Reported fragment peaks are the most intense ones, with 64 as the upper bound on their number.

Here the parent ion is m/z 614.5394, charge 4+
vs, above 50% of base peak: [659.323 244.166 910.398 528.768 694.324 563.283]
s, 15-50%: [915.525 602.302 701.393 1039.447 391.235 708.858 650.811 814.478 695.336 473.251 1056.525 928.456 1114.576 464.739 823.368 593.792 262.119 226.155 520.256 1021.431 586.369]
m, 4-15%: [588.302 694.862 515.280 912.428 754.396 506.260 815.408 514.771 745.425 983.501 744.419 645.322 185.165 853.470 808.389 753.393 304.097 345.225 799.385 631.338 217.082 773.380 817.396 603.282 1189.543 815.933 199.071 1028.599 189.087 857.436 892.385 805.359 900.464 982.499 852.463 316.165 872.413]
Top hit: KTERPMNAQFNVESEMGDFPK
Certainty: 99%
Mods: none
Elemental formula: C105H163N29O35S2
Calculated monoisotopic mass: 2454.1308 Da
Precursor mass error: -0.9 ppm
Cleavages seen: 13 of 20
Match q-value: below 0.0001
Protein: ATP-dependent helicase NAM7 (NAM7, P30771)
Protein positions: 856-876
Assigned peaks: 189.087 (internal ES-CO); 199.071 (internal ES-H2O); 217.082 (internal ES); 226.155 (y2-H2O); 244.166 (y2); 262.119 (internal FN); 304.097 (internal MGD); 391.235 (y3); 464.739 (b8^2+); 506.260 (y4); 520.256 (b9-NH3^2+); 528.768 (b9^2+); 563.283 (y5); 593.792 (b10-NH3^2+); 602.302 (b10^2+); 650.811 (b11-NH3^2+); 659.323 (b11^2+); 694.324 (y6); 708.858 (b12^2+); 773.380 (b13^2+); 805.359 (y7-H2O); 808.389 (b14-NH3^2+); 823.368 (y7); 857.436 (b7); 872.413 (b15-H2O^2+); 892.385 (y8-H2O); 910.398 (y8); 1021.431 (y9-H2O); 1039.447 (y9); 1056.525 (b9)

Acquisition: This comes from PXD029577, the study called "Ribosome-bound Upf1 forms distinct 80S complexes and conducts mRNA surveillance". The sample under study is from Saccharomyces cerevisiae. RNase I-digested lysates; anti-FLAG immunopurification of ribosomes; sucrose cushion pelleting; short SDS-PAGE, in-gel trypsin digestion; nanoLC C18 reversed-phase, 60 min gradient; data-dependent HCD MS/MS on Orbitrap Fusion Lumos or Q Exactive. Conditions of this sample: method: Orbitrap Fusion Lumos, C-terminal FLAG tag dataset. The digest was prepared with trypsin.